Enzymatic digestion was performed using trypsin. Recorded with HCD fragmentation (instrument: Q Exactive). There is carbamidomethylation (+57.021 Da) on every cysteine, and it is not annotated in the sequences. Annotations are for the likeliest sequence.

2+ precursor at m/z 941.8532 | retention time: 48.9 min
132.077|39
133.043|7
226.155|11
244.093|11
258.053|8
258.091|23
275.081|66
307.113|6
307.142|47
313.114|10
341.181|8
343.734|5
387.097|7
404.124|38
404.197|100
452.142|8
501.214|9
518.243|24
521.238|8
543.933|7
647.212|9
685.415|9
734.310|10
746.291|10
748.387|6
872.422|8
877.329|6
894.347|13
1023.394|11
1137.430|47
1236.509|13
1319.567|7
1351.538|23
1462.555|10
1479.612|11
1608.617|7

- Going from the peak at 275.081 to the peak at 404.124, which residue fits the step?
  The gap is 129.043, which matches glutamate (E), residue mass 129.043.

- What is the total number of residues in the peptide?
  Its length is 15 residues.

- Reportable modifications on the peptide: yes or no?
  No.

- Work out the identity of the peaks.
  y2 +CK 307.14, y3 +P 404.20, y4 +N 518.24, y6 +SE 734.31, y7 +C 894.35, y8 +E 1023.39, y9 +N 1137.43, y10 +V 1236.51, y11 +D 1351.54, y12 +Q 1479.61, y13 +E 1608.62, b2 +NC 275.08, b3 +E 404.12, b5 +QD 647.21, b6 +V 746.29, y4-NH3 501.21, y7-NH3 877.33, y12-NH3 1462.56, b2-NH3 258.05, b3-NH3 387.10, QD internal 244.09, PC internal 258.09, imm. C(cam) 133.04

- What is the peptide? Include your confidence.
  NCEQDVNECSENPCK (99%)

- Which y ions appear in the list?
  y2, y3, y4, y6, y7, y8, y9, y10, y11, y12 and y13.

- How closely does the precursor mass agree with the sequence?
  The mass error is -0.5 ppm, as the calculated m/z is 941.8537.